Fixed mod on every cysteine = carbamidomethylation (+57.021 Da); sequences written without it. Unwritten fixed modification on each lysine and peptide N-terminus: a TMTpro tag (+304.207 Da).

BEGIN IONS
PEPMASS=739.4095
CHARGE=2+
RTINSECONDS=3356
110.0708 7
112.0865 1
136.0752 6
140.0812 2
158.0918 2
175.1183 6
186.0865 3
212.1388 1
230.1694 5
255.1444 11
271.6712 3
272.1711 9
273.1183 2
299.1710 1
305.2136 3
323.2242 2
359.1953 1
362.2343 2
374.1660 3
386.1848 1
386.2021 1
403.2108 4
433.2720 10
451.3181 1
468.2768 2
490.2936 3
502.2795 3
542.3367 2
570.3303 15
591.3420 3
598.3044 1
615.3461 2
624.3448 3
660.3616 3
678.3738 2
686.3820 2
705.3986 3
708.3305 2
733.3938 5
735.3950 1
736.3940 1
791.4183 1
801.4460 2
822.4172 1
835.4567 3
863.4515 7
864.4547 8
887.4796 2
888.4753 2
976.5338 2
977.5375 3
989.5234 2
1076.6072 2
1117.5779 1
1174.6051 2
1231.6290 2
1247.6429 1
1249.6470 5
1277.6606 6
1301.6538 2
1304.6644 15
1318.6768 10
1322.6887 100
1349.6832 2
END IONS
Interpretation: GQTSGQIVMPR
Assignment confidence: secure
Molecular formula: C56[13C]7H109N17[15N]2O19S
Calculated monoisotopic mass: 1476.8043 Da
Error: +0.1 ppm
Cleavages seen: 10 of 10
Protein match: Inosine triphosphate pyrophosphatase (Itpa, Q9D892)
Taxon: Mus musculus
Order not shown by the fragments: none
Fragment matches: immonium R-NH3 112.0865; y1-NH3 158.0918; y1 175.1183; y2-NH3 255.1444; y2 272.1711; cleaved tag 305.2136; b1 362.2343; y3-NH3 386.1848; y3 403.2108; b2 490.2936; y4 502.2795; b3 591.3420; b4-H2O 660.3616; b4 678.3738; b5 735.3950; a6 835.4567; b6 863.4515; y8 887.4796; b7 976.5338; b7 M+1 977.5375

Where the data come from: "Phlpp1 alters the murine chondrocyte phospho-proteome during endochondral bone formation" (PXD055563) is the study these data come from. organism=Mus musculus. Conditions of this sample: material: chondrocytes; extract: total protein (unenriched); fraction: 12. Proteins were subjected to digestion with trypsin. Instrument | Orbitrap Fusion Lumos.